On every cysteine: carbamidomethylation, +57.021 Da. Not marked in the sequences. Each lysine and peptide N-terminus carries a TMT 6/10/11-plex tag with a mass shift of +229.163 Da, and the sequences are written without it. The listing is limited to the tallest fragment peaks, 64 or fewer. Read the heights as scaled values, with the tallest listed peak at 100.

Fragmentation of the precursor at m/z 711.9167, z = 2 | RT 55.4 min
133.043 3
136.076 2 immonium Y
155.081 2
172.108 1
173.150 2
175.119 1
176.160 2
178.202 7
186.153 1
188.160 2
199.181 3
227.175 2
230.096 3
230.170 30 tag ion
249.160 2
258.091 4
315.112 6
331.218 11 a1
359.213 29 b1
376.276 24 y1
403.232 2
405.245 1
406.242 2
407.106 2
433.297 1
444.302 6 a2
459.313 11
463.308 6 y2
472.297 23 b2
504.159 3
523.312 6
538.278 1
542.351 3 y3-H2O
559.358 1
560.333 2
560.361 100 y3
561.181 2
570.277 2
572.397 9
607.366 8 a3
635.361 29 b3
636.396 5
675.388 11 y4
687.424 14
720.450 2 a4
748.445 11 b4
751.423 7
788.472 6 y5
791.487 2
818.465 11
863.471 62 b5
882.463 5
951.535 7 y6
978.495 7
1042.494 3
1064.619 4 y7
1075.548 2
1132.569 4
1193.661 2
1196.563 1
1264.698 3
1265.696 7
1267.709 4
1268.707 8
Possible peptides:
* ELYIDPSK | confident
Error: +1.2 ppm
Share of listed intensity explained: 69%
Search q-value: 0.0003
Source protein: NEDD8 ultimate buster 1 (Nub1, P54729)
Residues: 371-378
Organism: Mus musculus
Order not fixed by the main ion series: none

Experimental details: The sample derives from Mus musculus. Recorded for this sample: run type: fraction series; material: liver; genotype: Hlcs floxed; time: 24 h fasted; tmt mix: eGFP-injected control and iCre-injected Hlcs liver knockout; fraction: 3. Digestion enzyme: trypsin. The instrument was Orbitrap Fusion Lumos, and the fragmentation method was HCD.